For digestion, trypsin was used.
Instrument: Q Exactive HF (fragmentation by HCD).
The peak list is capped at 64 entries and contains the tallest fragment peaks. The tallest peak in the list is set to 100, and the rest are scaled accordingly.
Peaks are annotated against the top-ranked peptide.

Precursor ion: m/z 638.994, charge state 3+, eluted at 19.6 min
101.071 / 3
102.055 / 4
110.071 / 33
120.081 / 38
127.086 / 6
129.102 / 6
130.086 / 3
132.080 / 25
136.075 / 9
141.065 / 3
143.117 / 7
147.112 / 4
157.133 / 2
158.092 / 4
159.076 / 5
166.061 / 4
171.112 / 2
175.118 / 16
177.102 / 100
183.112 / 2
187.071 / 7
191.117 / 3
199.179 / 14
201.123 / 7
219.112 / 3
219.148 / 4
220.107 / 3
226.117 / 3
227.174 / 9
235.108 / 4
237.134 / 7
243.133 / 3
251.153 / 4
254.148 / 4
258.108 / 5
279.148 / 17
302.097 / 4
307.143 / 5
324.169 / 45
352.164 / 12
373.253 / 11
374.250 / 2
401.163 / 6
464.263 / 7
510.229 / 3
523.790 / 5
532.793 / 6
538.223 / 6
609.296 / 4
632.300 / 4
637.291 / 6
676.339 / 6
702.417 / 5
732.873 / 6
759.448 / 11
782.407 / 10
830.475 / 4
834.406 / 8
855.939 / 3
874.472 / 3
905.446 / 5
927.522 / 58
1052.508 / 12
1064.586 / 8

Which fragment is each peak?
imm. Q: 101.071
imm. H: 110.071
imm. F: 120.081
internal VA-CO: 143.117
y1-NH3: 158.092
internal AD-CO: 159.076
internal VA: 171.112
y1: 175.118
a1: 177.102
internal AD: 187.071
internal PQ: 226.117
internal VH: 237.134
internal ADD: 302.097
a2: 324.169
b2: 352.164
y3: 373.253
internal VADD: 401.163
y8^2: 464.263
y9-H2O^2: 523.790
y9^2: 532.793
a5: 609.296
b5: 637.291
y6: 702.417
y13^2: 732.873
y14^2: 782.407
y7: 830.475
y15^2: 855.939
y8: 927.522
y9: 1064.586

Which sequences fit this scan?
[+57.0215]-FFVADDVHPQTLDVVR 85%

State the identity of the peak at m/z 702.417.
The peak at m/z 702.417 is y6: the last 6 residues (TLDVVR), charge 1+.

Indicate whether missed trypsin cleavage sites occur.
None.

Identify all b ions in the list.
b2 and b5.

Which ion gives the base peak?
The annotation at m/z 177.102 is a1, which stands for the first residue (F), charge 1+, minus CO.